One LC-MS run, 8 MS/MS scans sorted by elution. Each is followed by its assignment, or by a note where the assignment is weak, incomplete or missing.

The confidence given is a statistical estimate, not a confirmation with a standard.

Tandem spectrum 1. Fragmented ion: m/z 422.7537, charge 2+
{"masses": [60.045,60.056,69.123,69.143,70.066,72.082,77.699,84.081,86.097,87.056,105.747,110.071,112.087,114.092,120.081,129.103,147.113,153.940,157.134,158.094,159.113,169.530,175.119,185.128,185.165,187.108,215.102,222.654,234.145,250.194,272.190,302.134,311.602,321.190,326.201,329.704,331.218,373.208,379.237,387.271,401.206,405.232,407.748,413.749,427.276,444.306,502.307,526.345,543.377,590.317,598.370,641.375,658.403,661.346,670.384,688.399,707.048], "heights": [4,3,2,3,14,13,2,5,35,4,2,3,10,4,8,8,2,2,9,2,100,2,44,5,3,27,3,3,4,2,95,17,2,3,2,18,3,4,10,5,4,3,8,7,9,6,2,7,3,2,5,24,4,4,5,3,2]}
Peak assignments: 175.119: y1, 331.218: y2, 444.306: y3, 543.377: y4, 272.190: y4 2+, 658.403: y5, 329.704: y5 2+, 379.237: y6 2+, 187.108: b2, 302.134: b3, 401.206: b4, 670.384: b6, 158.094: y1-NH3, 427.276: y3-NH3, 526.345: y4-NH3, 641.375: y5-NH3, 321.190: y5-NH3 2+, 60.045: a1, 159.113: a2, 373.208: a4, 413.749: p-H2O 2+, 215.102: internal-VD, 72.082: immonium V, 86.097: immonium L/I, 112.087: immonium R-NH3
Candidate peptides:
1. SVDVLRR (fairly confident)

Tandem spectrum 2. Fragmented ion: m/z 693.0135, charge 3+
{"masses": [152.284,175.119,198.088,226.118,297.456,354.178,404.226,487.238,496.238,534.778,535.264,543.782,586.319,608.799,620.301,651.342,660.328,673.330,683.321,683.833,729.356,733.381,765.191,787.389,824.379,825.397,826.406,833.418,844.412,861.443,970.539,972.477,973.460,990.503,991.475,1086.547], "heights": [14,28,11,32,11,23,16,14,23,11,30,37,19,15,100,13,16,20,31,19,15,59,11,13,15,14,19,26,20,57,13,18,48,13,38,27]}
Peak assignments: 175.119: y1, 404.226: y4, 620.301: y6, 733.381: y7, 861.443: y8, 1086.547: y10, 543.782: y10 2+, 833.418: b7, 991.475: b9, 496.238: b9 2+, 608.799: b11 2+, 844.412: y8-NH3, 972.477: y9-NH3, 534.778: y10-H2O 2+, 535.264: y10-NH3 2+, 973.460: b9-H2O, 487.238: b9-H2O 2+, 226.118: internal-PQ, 354.178: internal-PQQ
Candidate peptides:
1. VSLHMHQGTPQQISEAASR (fairly confident)

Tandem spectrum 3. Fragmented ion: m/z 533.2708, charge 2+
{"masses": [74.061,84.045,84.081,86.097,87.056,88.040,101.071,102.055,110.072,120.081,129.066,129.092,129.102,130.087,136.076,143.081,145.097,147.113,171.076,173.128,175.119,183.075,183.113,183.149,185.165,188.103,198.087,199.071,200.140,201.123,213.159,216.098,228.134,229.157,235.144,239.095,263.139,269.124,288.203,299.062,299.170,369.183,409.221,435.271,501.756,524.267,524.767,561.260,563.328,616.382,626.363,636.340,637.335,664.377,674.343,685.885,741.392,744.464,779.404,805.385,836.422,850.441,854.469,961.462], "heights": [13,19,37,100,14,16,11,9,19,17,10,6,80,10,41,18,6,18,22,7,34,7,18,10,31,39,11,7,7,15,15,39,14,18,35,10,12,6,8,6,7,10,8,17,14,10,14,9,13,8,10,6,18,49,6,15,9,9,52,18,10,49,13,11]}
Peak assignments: 175.119: y1, 288.203: y2, 435.271: y3, 563.328: y4, 664.377: y5, 779.404: y6, 850.441: y7, 216.098: b2, 198.087: b2-H2O, 199.071: b2-NH3, 269.124: b3-H2O, 87.056: a1, 188.103: a2, 524.267: p-H2O 2+, 74.061: immonium T, 84.045: immonium Q-NH3, 86.097: immonium L/I, 88.040: immonium D, 101.071: immonium Q, 120.081: immonium F
Candidate peptides:
1. NTADTQFIR (confident)

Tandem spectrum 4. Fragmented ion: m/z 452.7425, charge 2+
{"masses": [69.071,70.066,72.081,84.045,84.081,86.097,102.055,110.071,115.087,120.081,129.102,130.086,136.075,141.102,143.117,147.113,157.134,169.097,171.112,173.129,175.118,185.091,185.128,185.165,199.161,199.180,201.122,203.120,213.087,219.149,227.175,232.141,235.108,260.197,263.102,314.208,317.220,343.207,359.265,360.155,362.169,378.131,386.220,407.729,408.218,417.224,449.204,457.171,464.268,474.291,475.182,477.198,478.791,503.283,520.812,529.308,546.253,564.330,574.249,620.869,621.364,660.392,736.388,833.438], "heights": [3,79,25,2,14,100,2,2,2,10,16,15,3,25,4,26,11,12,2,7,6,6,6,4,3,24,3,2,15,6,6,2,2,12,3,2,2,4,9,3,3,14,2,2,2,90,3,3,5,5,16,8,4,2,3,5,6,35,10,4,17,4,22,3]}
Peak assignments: 147.113: y1, 359.265: y3, 474.291: y4, 621.364: y5, 736.388: y6, 833.438: y7, 417.224: y7 2+, 169.097: b2, 129.102: y1-H2O, 130.086: y1-NH3, 408.218: y7-H2O 2+, 141.102: a2, 185.091: internal-PD-CO, 213.087: internal-PD, 235.108: internal-DF-CO, 263.102: internal-DF, 360.155: internal-PDF, 378.131: internal-DFD, 475.182: internal-PDFD, 70.066: immonium P, 72.081: immonium V, 84.081: immonium K-NH3, 86.097: immonium L/I, 120.081: immonium F
Candidate peptides:
1. APDFDLVK (fairly confident)

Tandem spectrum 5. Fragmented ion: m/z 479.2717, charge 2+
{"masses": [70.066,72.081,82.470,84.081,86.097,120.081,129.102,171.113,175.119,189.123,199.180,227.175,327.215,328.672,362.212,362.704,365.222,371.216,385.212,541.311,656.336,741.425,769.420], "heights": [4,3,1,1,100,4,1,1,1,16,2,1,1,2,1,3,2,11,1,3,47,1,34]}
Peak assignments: 189.123: y2, 171.113: b2, 327.215: b3, 541.311: b5, 656.336: b6, 328.672: b6 2+, 769.420: b7, 385.212: b7 2+, 741.425: a7, 199.180: internal-IL-CO, 227.175: internal-IL, 72.081: immonium V, 86.097: immonium L/I
Candidate peptides:
1. GLRVDDILG (leaning)

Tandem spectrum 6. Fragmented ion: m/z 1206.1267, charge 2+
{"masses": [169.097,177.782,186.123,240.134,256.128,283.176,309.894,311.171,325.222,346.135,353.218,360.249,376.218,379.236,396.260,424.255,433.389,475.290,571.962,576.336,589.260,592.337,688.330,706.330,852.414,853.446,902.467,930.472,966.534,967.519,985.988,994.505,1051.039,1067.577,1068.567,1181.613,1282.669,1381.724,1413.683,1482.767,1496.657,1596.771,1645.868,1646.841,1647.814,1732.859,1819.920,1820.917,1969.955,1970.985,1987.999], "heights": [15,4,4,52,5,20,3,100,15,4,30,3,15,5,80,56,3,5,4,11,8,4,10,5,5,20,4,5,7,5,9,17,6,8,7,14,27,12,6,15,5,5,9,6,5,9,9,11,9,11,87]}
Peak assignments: none made
Candidate peptides: no peptide assigned

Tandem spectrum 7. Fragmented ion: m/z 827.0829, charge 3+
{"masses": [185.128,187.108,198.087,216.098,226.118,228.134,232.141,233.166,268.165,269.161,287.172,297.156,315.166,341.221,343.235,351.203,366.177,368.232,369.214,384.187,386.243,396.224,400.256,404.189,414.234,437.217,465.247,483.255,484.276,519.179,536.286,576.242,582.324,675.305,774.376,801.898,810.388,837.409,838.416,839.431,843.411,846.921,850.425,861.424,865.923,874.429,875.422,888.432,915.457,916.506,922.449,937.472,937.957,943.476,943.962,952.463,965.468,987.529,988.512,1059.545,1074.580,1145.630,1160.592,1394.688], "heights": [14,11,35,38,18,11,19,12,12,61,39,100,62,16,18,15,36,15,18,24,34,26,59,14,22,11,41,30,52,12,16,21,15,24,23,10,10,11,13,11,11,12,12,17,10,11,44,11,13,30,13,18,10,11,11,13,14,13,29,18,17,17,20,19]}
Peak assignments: none made
Candidate peptides: no peptide assigned

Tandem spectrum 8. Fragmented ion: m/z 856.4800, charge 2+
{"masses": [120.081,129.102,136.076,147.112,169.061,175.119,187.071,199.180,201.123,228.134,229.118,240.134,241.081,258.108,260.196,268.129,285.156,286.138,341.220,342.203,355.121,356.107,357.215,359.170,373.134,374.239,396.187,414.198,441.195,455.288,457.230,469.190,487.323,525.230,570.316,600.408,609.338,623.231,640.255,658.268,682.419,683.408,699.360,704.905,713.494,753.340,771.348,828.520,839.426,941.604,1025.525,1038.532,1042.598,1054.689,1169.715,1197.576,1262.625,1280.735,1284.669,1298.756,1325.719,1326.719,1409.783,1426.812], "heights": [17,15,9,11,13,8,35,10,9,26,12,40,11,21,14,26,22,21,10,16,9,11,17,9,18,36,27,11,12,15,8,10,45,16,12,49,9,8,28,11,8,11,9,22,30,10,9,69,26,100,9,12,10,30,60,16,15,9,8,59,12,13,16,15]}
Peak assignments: 147.112: y1, 260.196: y2, 374.239: y3, 487.323: y4, 600.408: y5, 713.494: y6, 828.520: y7, 941.604: y8, 1054.689: y9, 1169.715: y10, 1298.756: y11, 1426.812: y12, 187.071: b2, 286.138: b3, 414.198: b4, 658.268: b6, 771.348: b7, 129.102: y1-H2O, 357.215: y3-NH3, 1280.735: y11-H2O, 1409.783: y12-NH3, 704.905: y12-H2O 2+, 169.061: b2-H2O, 268.129: b3-H2O, 396.187: b4-H2O, 525.230: b5-H2O, 640.255: b6-H2O, 753.340: b7-H2O, 201.123: internal-DI-CO, 228.134: internal-VQ, 229.118: internal-DI, 258.108: internal-QE, 285.156: internal-GVQ, 341.220: internal-LLN, 342.203: internal-DII, 373.134: internal-QED, 455.288: internal-IIDI, 457.230: internal-DIID
Candidate peptides:
1. EGVQEDIIDILLNLK (confident)

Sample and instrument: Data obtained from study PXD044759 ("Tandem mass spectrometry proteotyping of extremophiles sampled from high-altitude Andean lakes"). Experimental condition: organism: unclassified Chromatiaceae bacterium; strain: isolate SS13; material: cells. Proteins were proteolysed with trypsin. Instrument | Q Exactive HF.